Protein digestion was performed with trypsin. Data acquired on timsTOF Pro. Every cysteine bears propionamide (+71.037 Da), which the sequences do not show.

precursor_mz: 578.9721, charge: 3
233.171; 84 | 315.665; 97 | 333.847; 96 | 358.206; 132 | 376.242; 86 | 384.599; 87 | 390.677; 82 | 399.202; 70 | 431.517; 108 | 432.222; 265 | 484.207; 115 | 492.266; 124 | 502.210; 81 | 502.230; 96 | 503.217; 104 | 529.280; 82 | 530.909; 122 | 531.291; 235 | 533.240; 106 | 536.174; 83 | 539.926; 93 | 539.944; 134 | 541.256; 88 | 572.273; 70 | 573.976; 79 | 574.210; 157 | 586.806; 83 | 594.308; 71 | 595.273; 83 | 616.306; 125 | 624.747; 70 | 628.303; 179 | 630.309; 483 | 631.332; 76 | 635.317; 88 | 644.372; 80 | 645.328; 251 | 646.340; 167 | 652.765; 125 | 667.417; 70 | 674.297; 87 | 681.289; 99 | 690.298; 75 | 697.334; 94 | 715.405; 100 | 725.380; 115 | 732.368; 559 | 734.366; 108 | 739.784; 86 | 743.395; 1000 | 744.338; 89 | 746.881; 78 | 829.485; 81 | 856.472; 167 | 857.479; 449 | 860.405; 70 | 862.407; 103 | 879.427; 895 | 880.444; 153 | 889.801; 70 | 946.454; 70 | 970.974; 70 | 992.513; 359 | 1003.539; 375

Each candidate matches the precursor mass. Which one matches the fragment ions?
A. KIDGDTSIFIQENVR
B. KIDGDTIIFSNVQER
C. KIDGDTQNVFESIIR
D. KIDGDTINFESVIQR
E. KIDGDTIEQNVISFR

Chosen: B (KIDGDTIIFSNVQER).

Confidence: 0.99
Marked peaks: b7 743.395, y7 879.427, y6 732.368, b6 630.309, b9 1003.539, y8 992.513, y3 432.222, y5 645.328, y4 531.291, y5-NH3 628.303, b8 856.472, b7-H2O 725.380, y7-NH3 862.407, b11-NH3++ 594.308